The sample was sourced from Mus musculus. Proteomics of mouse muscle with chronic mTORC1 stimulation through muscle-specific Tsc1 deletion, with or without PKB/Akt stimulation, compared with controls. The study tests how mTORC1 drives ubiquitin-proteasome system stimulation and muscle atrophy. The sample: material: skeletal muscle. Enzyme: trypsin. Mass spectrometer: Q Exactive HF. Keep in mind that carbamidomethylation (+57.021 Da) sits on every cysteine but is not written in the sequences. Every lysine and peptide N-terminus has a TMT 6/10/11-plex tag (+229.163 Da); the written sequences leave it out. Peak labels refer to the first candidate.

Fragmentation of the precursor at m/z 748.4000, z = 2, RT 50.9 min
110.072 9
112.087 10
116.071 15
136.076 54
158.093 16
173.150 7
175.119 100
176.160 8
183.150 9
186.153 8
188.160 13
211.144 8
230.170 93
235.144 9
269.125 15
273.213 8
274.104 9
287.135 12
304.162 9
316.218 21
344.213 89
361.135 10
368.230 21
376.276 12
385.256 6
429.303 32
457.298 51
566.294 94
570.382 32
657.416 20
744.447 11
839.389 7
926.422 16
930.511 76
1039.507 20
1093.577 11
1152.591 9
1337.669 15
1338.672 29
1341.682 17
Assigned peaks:
ion	m/z
R-17 immonium	112.087
Y immonium	136.076
y1-17	158.093
y1	175.119
whole tag	230.170
SAD internal	274.104
y2-17	287.135
y2	304.162
a1	316.218
b1	344.213
SSAD internal	361.135
a2	429.303
b2	457.298
y4	566.294
b3	570.382
b4	657.416
b5	744.447
y7	839.389
y8	926.422
b7	930.511
y9	1039.507
b8	1093.577
y10	1152.591
Putative peptide: NILSSADYVER (fairly confident)
Mods: only the fixed ones | Formula: C62[13C]4H107N16[15N]O22 | From protein: Syntaxin-4 (Stx4, P70452) | Location: 244-254 | Taxon: Mus musculus | Residues the ladder does not order: A6-D7